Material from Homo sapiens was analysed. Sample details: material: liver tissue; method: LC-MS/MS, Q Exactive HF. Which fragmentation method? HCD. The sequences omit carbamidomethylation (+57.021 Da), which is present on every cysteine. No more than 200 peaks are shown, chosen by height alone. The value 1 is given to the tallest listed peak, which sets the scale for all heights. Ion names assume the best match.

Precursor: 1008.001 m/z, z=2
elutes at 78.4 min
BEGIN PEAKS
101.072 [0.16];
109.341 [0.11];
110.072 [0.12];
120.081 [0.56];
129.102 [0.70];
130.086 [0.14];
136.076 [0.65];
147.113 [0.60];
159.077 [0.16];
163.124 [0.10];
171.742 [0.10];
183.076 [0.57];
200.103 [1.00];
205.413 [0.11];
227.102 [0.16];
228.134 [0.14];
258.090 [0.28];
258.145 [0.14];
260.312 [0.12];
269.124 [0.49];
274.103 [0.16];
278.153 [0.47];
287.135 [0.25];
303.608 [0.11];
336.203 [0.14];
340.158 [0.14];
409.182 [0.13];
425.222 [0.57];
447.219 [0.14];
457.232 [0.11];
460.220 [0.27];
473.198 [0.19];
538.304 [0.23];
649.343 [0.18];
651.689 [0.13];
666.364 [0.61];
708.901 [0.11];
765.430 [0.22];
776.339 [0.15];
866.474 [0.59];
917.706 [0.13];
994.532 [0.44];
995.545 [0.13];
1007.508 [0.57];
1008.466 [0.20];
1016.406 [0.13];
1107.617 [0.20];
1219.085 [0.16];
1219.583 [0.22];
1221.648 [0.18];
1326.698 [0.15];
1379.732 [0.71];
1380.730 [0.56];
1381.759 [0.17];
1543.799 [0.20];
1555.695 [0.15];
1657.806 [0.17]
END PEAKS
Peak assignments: 147.113 [y1], 278.153 [y2], 425.222 [y3], 538.304 [y4], 666.364 [y5], 765.430 [y6], 866.474 [y7], 994.532 [y8], 1107.617 [y9], 1379.732 [y12], 1657.806 [y14], 200.103 [b2], 287.135 [b3], 473.198 [b5], 129.102 [y1-18], 130.086 [y1-17], 649.343 [y5-17], 183.076 [b2-17], 269.124 [b3-18], 340.158 [b4-18], 159.077 [int SA], 228.134 [int NL], 274.103 [int SAD], 101.072 [Imm-Q], 120.081 [Imm-F], 136.076 [Imm-Y], 1380.730 [y12 M+1]
Proposed peptides:
* AQSADYGTNLQTVQLFMK | 0.99
Bond coverage: 14 of 17; Protein's organism: Homo sapiens; Neutral mass: 2013.987 Da; Stretches of unproven order: A1-Q2, G7-N9